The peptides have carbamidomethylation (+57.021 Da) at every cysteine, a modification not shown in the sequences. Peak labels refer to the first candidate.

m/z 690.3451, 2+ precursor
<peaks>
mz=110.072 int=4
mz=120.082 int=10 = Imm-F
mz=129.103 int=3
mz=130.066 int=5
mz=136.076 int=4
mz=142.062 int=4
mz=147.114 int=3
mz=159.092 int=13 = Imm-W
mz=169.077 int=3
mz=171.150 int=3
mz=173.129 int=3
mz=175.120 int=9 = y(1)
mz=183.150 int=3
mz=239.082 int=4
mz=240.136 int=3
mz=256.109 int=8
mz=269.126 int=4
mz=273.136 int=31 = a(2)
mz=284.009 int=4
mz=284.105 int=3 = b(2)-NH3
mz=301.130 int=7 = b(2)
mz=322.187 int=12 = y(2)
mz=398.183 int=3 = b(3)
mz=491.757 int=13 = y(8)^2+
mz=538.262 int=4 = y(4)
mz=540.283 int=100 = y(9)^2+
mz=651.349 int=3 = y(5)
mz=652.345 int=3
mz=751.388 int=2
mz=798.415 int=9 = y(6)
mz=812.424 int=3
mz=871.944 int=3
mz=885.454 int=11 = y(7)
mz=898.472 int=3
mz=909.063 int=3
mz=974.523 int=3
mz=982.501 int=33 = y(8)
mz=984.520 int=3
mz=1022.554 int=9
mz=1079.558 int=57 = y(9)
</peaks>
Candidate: NWPPSFLSEFR, 99%
Intensity explained: 78% | From protein: Protein spinster homolog 1 (SPNS1, Q9H2V7) | Organism: Homo sapiens

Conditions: The specimen is from Homo sapiens. Enzymatic digestion was performed using trypsin. The technique used to fragment the peptides was HCD.